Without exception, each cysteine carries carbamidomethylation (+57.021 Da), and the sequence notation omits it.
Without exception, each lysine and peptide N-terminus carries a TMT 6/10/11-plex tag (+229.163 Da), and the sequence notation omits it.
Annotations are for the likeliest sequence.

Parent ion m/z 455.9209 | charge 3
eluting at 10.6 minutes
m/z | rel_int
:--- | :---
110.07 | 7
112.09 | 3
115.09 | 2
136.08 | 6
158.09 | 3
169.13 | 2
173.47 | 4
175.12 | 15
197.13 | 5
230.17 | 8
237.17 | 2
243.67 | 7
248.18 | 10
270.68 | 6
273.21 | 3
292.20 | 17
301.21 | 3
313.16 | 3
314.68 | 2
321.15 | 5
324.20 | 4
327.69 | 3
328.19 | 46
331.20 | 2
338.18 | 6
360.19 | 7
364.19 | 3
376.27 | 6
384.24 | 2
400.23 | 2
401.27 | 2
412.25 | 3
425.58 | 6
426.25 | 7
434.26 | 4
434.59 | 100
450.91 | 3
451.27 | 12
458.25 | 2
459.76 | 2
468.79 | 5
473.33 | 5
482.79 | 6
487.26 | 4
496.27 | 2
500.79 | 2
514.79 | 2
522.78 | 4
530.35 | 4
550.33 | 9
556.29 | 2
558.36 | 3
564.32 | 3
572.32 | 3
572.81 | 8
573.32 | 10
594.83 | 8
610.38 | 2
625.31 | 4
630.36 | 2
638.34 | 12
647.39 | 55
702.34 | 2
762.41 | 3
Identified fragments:
175.12 y1 +R
338.18 y2 +Y
451.27 y3 +I
550.33 y4 +V
647.39 y5 +P
324.20 y5^2
762.41 y6 +D
459.76 y7^2 +R
301.21 b1 +A
360.19 b4^2 +M[Oxidation]RD
458.25 b6^2 +PV
514.79 b7^2 +I
158.09 y1-NH3
321.15 y2-NH3
630.36 y5-NH3
384.24 b2-CH4SO
702.34 b4-NH3
273.21 a1
434.59 parent-CH4SO^3
112.09 imm(R-NH3)
136.08 imm(Y)
230.17 cleaved tag
Possible sequences: {"AM[Oxidation]RDPVIYR": 0.99}
PTMs: oxidation on M2; Formula: C57[13C]4H101N16[15N]O16S; Calculated mass: 1364.7437 Da; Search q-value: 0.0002; Measured neutral mass: 1364.741 Da

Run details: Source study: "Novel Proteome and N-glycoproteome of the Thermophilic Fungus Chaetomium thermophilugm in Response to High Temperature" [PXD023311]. The sample is from Thermochaetoides thermophila. Sample details: strain: CGMCC 3.17990; material: mycelium; medium: CCM medium; time: 3 days growth; temperature: 30, 50 and 55 °C mixed in one TMT set; fraction: 10. The protein sample was treated with trypsin for digestion. MS instrument: Q Exactive Plus | fragmentation: HCD.